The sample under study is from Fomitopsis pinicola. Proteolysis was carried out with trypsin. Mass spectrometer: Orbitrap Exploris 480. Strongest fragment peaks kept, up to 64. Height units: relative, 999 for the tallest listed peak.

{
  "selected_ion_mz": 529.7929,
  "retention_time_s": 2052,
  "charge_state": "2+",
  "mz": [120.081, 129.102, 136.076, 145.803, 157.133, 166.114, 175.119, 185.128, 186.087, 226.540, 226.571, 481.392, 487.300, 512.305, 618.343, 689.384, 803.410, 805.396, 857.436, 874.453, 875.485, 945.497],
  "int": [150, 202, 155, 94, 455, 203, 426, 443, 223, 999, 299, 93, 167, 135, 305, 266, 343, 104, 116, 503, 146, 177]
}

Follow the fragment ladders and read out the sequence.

Precursor (2+) at m/z 529.7929: neutral mass 1057.571 Da.

y ions in order from the C-terminus, measured from water plus a proton (19.018):
y1 175.119: +156.101 = R
y? 487.300: +312.181 = a gap that this step does not resolve
y? 618.343: +131.043 = M
y? 689.384: +71.041 = A
y? 803.410: +114.026 = N
y? 874.453: +71.043 = A
y? 945.497: +71.044 = A
From the last y ion up to MH+: 113.08 = L/I

Sequence with mass gaps: LAANAM{312.181}R. Mass does not tell L from I, so L stands for either.

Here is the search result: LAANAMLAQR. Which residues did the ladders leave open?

LAQ weighs 312.180, for the gap of 312.181.
Its calculated mass is 1057.570 Da, and the precursor gives 1057.571.

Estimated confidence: firm, 99%
Annotated peaks: {"a2": 157.133, "y1": 175.119, "b2": 185.128, "int(AN)": 186.087, "y4": 487.300, "y5": 618.343, "y6": 689.384, "y7": 803.410, "y8-NH3": 857.436, "y8": 874.453, "y9": 945.497}